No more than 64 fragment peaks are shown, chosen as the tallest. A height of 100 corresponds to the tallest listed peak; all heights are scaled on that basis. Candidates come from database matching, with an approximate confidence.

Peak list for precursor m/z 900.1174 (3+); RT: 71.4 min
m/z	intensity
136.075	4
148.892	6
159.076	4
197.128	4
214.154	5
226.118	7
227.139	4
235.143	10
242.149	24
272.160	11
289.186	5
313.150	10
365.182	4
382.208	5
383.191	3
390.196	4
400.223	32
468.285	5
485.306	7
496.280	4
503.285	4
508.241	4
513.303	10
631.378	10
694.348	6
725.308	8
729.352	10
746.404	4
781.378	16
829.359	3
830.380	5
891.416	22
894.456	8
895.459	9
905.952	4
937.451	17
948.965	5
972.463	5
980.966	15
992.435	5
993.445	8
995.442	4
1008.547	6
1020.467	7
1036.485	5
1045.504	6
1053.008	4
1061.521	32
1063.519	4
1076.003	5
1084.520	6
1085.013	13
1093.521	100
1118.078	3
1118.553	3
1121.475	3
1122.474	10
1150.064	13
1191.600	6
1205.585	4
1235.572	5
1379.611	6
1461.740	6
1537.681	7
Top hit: SAIQLPQSPAEDGNVGQM[Oxidation]IDKIQDK 0.99
Precursor error: +0.9 ppm
Matched intensity: 64%
Backbone bonds with an ion: 12 of 24
Source protein: AB hydrolase-1 domain-containing protein (KIW84_077015, A0A9D4VZR7)
Location: 72-96
Species: Pisum sativum
Neutral mass: 2697.330 Da
Order not fixed by the main ion series: S1-A2, P6-Q7, P9-D12, G13-V15, G16-I19, Q23-K25
Fragment ions: {"y20++": 1093.521, "b4": 400.223, "y20-CH4SO++": 1061.521, "internal-IQ": 242.149, "y17++": 937.451, "y18++": 980.966, "y21++": 1150.064, "y20-NH3++": 1085.013, "b3": 272.160, "b5": 513.303, "internal-PQS": 313.150, "y5": 631.378, "a5": 485.306, "internal-PQ": 226.118, "y10": 1191.600, "y20-H2O++": 1084.520, "y13": 1461.740, "y12-NH3++": 694.348, "y19-NH3++": 1036.485, "internal-IQ-CO": 214.154, "y18-CH4SO++": 948.965, "y18-NH3++": 972.463, "b4-H2O": 382.208, "y3": 390.196, "y22-NH3++": 1205.585, "b2": 159.076, "y4": 503.285, "b5-NH3": 496.280, "y6": 746.404, "b4-NH3": 383.191}

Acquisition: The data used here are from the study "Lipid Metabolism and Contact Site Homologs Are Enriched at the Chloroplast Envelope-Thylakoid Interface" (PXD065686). Taxonomy: Lathyrus oleraceus. The digest was prepared with trypsin. The instrument was Orbitrap Eclipse.